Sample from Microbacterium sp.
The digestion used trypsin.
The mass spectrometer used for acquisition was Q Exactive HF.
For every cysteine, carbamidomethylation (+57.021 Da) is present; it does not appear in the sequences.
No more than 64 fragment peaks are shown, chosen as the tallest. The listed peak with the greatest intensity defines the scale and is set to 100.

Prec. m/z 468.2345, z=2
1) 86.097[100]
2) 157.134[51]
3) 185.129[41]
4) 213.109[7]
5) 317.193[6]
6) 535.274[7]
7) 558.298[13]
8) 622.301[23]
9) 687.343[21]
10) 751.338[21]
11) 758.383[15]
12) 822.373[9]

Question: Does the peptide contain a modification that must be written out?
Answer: Yes, it is modified: oxidation on M6.

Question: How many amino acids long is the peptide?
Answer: Its length is 9 residues.

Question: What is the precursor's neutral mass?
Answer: 934.454 Da, found by subtracting 1.00728 from the m/z and multiplying the difference by 2.

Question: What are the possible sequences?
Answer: IAESAM[Oxidation]AAR (confidence 0.99)

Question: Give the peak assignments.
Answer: Imm-L/I = 86.097, a_2 = 157.134, b_2 = 185.129, y_3 = 317.193, y_5 = 535.274, y_6-64 = 558.298, y_6 = 622.301, y_7-64 = 687.343, y_7 = 751.338, y_8-64 = 758.383, y_8 = 822.373

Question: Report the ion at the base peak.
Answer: m/z 86.097: Imm-L/I, the immonium ion of leucine or isoleucine.

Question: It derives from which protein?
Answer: Fructose-bisphosphate aldolase (fba, A0A4Y4B516, Microbacterium maritypicum), residues 318 to 326; number of other genes with the same peptide: 1.

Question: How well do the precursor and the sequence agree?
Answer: Calculated m/z 468.2344 implies an error of +0.2 ppm.